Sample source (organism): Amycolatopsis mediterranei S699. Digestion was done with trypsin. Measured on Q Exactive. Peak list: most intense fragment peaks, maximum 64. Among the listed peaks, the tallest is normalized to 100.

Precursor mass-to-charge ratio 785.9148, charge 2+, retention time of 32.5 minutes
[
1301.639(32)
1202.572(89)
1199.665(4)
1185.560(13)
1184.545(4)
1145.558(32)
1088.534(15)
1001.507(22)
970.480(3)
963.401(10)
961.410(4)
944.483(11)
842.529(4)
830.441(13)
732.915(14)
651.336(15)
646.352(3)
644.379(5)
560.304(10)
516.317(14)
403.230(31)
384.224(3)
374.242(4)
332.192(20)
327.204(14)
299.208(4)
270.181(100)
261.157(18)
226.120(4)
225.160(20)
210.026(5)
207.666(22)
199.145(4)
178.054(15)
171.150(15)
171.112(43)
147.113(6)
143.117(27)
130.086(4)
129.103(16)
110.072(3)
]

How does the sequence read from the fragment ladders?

Converting the precursor at m/z 785.9148 (2+) to neutral mass gives 1569.815 Da.

Reading the y ions from the C-terminus, with water plus a proton (19.018) as the start:
y1 147.113: +128.095 = K
y2 261.157: +114.044 = N
y3 332.192: +71.035 = A
y4 403.230: +71.038 = A
y5 516.317: +113.087 = L/I
y6 644.379: +128.062 = Q
y 830.441: +186.062 = a gap that may be W, or A + D, or E + G (this step gives no order)
y 944.483: +114.042 = N
y 1001.507: +57.024 = G
y 1088.534: +87.027 = S
y 1145.558: +57.024 = G
y 1202.572: +57.014 = G
y 1301.639: +99.067 = V
Between the last y ion and the whole peptide (MH+): 269.18 = a gap that may be L/I + R (this step gives no order)

b ladder as read from the N-terminus, with a proton (1.007) as the base:
b2 171.112: +170.105 = a gap that may be A + V, or G + L/I (this step gives no order)
b3 270.181: +99.069 = V

From these steps alone: <170.105>VVGGSGN<186.062>QLAANK. L stands for leucine or isoleucine, which have the same mass.

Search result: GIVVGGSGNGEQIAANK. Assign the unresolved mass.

- GI: calculated 170.106, observed 170.105
- GE: calculated 186.064, observed 186.062
Total: 1569.811 Da calculated, 1569.815 Da from the precursor.

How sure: 99%
Fragment assignments: 270.181 b3, 1202.572 y13, 171.112 b2, 1145.558 y12, 1301.639 y14, 403.230 y4, 143.117 a2, 1001.507 y10, 332.192 y3, 261.157 y2, 129.103 y1-H2O, 171.150 internal VV-CO, 1088.534 y11, 651.336 y14++, 516.317 y5, 1185.560 y13-NH3, 830.441 y8, 944.483 y9, 147.113 y1, 644.379 y6, 130.086 y1-NH3, 199.145 internal VV, 1184.545 y13-H2O, 384.224 internal QIAA